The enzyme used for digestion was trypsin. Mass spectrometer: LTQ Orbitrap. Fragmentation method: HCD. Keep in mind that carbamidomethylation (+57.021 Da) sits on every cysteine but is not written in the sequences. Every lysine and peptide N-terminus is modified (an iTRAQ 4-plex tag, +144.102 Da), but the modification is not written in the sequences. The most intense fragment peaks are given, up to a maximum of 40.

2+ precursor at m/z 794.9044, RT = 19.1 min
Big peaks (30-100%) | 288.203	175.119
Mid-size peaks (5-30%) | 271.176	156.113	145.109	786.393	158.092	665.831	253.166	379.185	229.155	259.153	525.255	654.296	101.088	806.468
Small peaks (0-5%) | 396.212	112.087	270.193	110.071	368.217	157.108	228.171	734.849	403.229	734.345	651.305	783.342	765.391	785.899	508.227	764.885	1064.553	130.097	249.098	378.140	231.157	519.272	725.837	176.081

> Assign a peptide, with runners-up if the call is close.
NHEEEMKDLR
How sure: near certain, 99%

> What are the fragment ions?
m/z 110.071: H immonium
m/z 112.087: R-NH3 immonium
m/z 145.109: cleaved tag
m/z 157.108: y1-H2O
m/z 158.092: y1-NH3
m/z 175.119: y1
m/z 231.157: a1
m/z 259.153: b1
m/z 270.193: y2-H2O
m/z 271.176: y2-NH3
m/z 288.203: y2
m/z 368.217: a2
m/z 379.185: b2-NH3
m/z 396.212: b2
m/z 403.229: y3
m/z 508.227: b3-NH3
m/z 519.272: int. MKD
m/z 525.255: b3
m/z 651.305: b8 2+
m/z 654.296: b4
m/z 665.831: y9 2+
m/z 783.342: b5
m/z 785.899: parent-H2O 2+
m/z 786.393: parent-NH3 2+
m/z 806.468: y5
m/z 1064.553: y7